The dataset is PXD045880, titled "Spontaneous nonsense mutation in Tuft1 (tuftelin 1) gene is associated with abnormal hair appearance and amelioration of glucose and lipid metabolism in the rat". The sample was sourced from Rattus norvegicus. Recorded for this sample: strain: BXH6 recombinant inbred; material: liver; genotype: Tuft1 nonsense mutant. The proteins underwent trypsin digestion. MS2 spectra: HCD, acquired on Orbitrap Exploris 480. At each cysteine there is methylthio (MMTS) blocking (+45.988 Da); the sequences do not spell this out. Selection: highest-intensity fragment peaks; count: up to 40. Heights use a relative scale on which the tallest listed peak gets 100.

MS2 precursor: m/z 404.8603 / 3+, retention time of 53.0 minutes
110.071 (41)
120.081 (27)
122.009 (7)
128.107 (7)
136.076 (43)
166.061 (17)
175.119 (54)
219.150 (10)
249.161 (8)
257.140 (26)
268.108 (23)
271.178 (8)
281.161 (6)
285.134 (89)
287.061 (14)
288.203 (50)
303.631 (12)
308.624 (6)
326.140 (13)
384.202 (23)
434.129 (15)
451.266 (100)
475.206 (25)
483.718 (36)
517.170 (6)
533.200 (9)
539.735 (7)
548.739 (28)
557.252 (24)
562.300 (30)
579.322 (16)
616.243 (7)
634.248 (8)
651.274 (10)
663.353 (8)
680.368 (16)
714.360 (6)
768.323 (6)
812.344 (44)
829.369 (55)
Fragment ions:
  110.071 immonium H
  120.081 immonium F
  136.076 immonium Y
  175.119 y1
  219.150 a2
  257.140 internal FH-CO
  271.178 y2-NH3
  285.134 internal FH
  287.061 internal HC
  288.203 y2
  308.624 b5-H2O 2+
  384.202 b3
  434.129 internal FHC
  451.266 y3
  475.206 y7-NH3 2+
  483.718 y7 2+
  533.200 b4
  548.739 y8-NH3 2+
  557.252 y8 2+
  562.300 y4-NH3
  579.322 y4
  634.248 b5
  680.368 y5
  812.344 y6-NH3
  829.369 y6
Peptide call: VFHCTQYIR
P(correct): 0.99
Mods: only the fixed ones
Precursor mass error: +0.9 ppm
Protein: Phenylalanine-4-hydroxylase (Pah, P04176)
Species: Rattus norvegicus
Precursor neutral mass: 1211.559 Da
Order taken from the database: none